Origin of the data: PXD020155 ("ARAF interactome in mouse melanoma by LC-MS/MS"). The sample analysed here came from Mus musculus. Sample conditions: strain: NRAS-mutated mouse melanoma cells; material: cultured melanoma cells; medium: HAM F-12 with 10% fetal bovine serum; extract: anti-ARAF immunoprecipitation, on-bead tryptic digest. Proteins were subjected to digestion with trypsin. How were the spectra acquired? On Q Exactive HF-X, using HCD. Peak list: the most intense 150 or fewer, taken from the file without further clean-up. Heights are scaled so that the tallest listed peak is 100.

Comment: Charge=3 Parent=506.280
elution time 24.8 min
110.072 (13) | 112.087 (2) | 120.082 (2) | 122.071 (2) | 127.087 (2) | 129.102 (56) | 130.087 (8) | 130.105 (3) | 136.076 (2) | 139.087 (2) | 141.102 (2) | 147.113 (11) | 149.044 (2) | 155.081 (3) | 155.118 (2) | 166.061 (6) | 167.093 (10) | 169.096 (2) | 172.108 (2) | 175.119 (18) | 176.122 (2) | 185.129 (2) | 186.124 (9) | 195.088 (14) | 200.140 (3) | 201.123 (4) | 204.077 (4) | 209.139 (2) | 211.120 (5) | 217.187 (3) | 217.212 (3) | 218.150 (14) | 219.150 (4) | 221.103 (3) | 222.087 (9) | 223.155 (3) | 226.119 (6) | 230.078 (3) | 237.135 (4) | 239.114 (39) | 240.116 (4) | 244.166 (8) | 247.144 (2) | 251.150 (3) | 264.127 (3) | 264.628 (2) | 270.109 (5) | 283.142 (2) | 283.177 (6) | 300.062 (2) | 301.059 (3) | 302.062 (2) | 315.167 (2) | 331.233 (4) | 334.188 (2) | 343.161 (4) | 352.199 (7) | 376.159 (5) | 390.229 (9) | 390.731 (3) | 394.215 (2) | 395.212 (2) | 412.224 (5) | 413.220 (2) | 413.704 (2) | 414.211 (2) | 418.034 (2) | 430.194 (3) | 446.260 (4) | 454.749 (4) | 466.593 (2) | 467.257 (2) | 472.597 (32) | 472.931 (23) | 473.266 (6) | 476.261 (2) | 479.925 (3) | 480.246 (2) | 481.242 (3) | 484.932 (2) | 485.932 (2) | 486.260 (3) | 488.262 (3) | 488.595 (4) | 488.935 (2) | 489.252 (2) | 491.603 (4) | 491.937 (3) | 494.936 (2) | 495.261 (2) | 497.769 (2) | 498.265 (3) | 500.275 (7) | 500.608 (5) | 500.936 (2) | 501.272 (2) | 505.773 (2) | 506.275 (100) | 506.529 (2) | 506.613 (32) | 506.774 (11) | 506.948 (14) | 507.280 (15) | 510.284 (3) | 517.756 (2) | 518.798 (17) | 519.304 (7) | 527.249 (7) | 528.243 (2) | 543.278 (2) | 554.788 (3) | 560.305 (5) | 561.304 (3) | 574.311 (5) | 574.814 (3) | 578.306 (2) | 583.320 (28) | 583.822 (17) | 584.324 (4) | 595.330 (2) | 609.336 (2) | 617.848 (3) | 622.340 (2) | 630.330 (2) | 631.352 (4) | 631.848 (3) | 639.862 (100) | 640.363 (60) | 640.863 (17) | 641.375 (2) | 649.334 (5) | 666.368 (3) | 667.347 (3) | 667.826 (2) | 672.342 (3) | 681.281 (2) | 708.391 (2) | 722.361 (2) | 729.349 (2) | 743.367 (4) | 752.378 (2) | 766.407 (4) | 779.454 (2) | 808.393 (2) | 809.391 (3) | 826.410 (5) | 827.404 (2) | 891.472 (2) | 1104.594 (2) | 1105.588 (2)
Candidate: THLEKEIATYRR - firm, 99%
Mods: none; Chemical formula: C66H109N21O20; Theoretical neutral mass: 1515.8158 Da; Protein: Keratin, type I cytoskeletal 23 (Krt23, Q99PS0); Protein positions: 362-373; Protein's organism: Mus musculus
Peak assignments:
immonium H: 110.072
immonium R-NH3: 112.087
immonium Y: 136.076
y(1)+: 175.119
y(1)+ M+1: 176.122
int(IA): 185.129
a(2)+: 211.120
b(2)-H2O+: 221.103
int(HL-CO): 223.155
b(2)+: 239.114
b(2)+ M+1: 240.116
int(HL): 251.150
b(3)-H2O+: 334.188
b(3)+: 352.199
y(6)++: 390.229
y(6)++ M+1: 390.731
y(7)++: 454.749
y(11)+++: 472.597
y(11)+++ M+1: 472.931
y(11)+++ M+2: 473.266
b(4)+: 481.242
prec-H2O+++: 500.275
prec-H2O+++ M+1: 500.608
prec+++: 506.275
prec+++ M+1: 506.613
prec+++ M+2: 506.948
prec+++ M+3: 507.280
y(8)-NH3++: 510.284
y(8)++: 518.798
y(8)++ M+1: 519.304
y(9)-H2O++: 574.311
y(9)-H2O++ M+1: 574.814
y(4)-NH3+: 578.306
y(9)++: 583.320
y(9)++ M+1: 583.822
y(9)++ M+2: 584.324
y(4)+: 595.330
b(5)+: 609.336
y(10)-NH3++: 631.352
y(10)-NH3++ M+1: 631.848
y(10)++: 639.862
y(10)++ M+1: 640.363
y(10)++ M+2: 640.863
y(5)+: 666.368
y(11)++: 708.391
y(6)+: 779.454
y(7)-NH3+: 891.472